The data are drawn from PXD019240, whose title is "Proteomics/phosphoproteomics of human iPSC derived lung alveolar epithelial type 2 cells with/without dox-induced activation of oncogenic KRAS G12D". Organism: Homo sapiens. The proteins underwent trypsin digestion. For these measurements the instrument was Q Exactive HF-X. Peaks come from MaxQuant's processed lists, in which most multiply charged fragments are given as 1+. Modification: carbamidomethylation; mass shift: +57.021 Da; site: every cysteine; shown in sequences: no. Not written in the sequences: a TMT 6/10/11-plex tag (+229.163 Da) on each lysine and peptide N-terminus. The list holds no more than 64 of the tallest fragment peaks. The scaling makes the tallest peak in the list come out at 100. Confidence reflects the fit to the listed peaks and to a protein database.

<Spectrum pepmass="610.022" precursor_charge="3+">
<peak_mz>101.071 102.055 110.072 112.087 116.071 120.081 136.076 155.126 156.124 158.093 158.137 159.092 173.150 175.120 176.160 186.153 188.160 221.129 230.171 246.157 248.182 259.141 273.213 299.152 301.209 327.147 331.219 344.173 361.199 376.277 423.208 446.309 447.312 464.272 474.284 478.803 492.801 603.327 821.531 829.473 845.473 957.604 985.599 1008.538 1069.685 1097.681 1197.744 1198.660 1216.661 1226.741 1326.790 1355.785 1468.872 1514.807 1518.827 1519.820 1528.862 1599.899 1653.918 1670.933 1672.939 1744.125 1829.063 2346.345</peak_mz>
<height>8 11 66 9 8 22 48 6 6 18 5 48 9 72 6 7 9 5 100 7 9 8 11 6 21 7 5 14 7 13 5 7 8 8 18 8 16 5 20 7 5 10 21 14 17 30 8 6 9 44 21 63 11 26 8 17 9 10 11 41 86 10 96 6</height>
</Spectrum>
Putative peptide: AYKYIQELWR
How sure: 99%
Modifications: only the fixed ones
Matched intensity: 38%
Backbone bonds with an ion: 9 of 9
From protein: Large ribosomal subunit protein eL15 (RPL15, P61313)
Protein's organism: Homo sapiens
Neutral mass: 1827.044 Da
Cleavage: one end was not made by the enzyme
Peak annotations: 101.071 imm. Q; 102.055 imm. E; 112.087 imm. R-NH3; 136.076 imm. Y; 158.093 y1-NH3+; 159.092 imm. W; 175.120 y1+; 230.171 whole tag; 273.213 a1+; 301.209 b1+; 344.173 y2-NH3+; 361.199 y2+; 464.272 b2+; 474.284 y3+; 492.801 b4++; 603.327 y4+; 821.531 b3+; 1069.685 a5+; 1097.681 b5+